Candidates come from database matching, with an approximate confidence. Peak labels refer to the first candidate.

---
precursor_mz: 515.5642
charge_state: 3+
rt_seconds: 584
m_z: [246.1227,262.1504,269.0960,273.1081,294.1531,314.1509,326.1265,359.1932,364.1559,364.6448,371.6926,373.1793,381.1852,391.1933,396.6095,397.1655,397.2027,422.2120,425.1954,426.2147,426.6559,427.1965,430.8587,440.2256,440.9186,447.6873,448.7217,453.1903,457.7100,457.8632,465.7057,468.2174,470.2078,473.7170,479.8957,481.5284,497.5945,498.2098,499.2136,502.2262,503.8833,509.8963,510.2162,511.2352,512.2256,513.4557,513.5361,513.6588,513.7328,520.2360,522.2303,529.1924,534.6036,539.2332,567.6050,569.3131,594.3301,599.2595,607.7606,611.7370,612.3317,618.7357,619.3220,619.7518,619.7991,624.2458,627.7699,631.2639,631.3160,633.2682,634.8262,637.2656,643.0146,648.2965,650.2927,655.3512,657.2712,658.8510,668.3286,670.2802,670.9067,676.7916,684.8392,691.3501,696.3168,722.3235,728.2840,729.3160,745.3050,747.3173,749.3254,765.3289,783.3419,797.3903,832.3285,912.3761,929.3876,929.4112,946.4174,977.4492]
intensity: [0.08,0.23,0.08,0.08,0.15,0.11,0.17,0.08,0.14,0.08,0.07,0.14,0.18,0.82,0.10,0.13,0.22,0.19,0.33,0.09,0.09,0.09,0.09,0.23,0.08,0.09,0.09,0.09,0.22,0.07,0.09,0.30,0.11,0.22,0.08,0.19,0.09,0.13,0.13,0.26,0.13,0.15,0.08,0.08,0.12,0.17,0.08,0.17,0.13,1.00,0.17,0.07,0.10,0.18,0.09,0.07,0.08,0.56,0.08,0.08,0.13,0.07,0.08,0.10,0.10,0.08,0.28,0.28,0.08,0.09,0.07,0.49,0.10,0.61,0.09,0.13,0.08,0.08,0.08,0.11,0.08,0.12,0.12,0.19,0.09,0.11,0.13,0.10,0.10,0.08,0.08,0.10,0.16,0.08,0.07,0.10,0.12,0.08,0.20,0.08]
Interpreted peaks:
262.1504 y2 +SR
391.1933 y3 +E
520.2360 y4 +E
648.2965 y5 +Q
425.1954 y7++ +SN
946.4174 y8 +P
473.7170 y8++
539.2332 y9++ +M
607.7606 y10++ +H
729.3160 y13++ +SVG
468.2174 b5
599.2595 b6 +M
696.3168 b7 +P
783.3419 b8 +S
373.1793 y3-H2O
502.2262 y4-H2O
631.2639 y5-NH3
745.3050 y6-NH3
832.3285 y7-NH3
929.3876 y8-NH3
627.7699 y11-NH3++
765.3289 b8-H2O
633.2682 b12-H2O++
676.7916 b13-H2O++
440.2256 a5
509.8963 precursor-NH3+++
294.1531 int VGH
326.1265 int GHM
381.1852 int SVGH
453.1903 int HMPS
What it could be:
* SSVGHMPSNQEESR (99%)
Formula: C60H97N21O25S
Calculated monoisotopic mass: 1543.6685 Da
Explained intensity: 49%
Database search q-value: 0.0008
Organism: Cicer arietinum
Observed mass: 1543.671 Da
Specificity: one end was not made by the enzyme
Order not fixed by the main ion series: S2-G4, S13-R14

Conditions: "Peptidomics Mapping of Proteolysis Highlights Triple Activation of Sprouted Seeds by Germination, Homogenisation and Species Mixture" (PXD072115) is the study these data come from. Spectrometer: timsTOF Pro.